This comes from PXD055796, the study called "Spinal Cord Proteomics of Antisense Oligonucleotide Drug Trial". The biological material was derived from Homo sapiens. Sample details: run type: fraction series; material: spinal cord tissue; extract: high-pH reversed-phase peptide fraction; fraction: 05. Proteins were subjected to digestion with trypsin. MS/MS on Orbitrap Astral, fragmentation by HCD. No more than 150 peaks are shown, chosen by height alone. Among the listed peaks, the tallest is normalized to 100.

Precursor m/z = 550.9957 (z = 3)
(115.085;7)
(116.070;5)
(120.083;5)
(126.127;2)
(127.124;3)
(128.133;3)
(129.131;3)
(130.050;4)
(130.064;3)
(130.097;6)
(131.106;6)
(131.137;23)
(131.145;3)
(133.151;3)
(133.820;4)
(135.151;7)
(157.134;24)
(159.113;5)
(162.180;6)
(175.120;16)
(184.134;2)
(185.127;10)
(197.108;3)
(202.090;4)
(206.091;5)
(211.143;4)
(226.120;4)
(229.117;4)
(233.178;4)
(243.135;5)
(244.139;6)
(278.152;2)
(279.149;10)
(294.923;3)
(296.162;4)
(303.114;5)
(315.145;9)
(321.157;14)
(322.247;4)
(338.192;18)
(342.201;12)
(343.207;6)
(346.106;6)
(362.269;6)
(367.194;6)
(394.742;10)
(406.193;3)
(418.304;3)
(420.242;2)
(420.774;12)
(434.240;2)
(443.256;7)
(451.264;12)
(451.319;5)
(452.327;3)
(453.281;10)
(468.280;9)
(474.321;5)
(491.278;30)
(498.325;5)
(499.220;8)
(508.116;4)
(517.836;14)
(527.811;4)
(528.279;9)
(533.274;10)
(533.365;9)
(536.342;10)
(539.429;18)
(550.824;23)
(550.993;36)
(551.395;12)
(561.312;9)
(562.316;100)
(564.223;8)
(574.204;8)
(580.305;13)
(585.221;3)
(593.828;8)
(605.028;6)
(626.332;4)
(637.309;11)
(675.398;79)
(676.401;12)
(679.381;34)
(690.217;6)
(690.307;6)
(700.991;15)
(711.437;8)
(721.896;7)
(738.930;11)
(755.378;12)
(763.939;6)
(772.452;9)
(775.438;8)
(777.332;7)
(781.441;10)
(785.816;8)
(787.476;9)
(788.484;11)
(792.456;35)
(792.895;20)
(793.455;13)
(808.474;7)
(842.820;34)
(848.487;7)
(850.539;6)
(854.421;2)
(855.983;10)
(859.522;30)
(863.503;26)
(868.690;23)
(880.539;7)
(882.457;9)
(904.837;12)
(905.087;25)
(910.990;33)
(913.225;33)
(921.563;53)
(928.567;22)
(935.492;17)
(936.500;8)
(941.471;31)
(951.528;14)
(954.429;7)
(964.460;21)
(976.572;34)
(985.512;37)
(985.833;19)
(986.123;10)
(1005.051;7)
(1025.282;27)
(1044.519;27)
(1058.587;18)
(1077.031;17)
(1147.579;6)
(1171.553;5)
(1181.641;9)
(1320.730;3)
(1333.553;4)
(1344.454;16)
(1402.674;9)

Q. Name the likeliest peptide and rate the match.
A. [TMTpro]-DAAILAIVEIYR (high, 99%)

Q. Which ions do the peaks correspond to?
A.
y1: 175.12
y3: 451.26
y4: 580.31
y5: 679.38
y6: 792.46
y7: 863.50
y8: 976.57
b1: 420.24
b2: 491.28
b3: 562.32
b4: 675.40
b5: 788.48
b6: 859.52
y2-NH3: 321.16
y3-NH3: 434.24
y6-NH3: 775.44
y9-H2O 2+: 536.34
parent 3+: 550.99
IVE internal: 342.20
reporter: 126.13
reporter: 127.12
reporter: 128.13
reporter: 129.13
reporter: 131.14
reporter: 131.15
reporter: 133.15
reporter: 135.15
IVE internal isotope: 343.21
b4 isotope: 676.40
y6 isotope: 793.46

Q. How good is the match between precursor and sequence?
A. Since the calculated m/z is 550.9965, the error works out to -1.5 ppm.

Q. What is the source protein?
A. Isoform 3 of CLIP-associating protein 2 (CLASP2, O75122-3), residues 185 to 196.

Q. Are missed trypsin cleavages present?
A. None.

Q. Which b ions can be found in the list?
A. b1, b2, b3, b4, b5 and b6.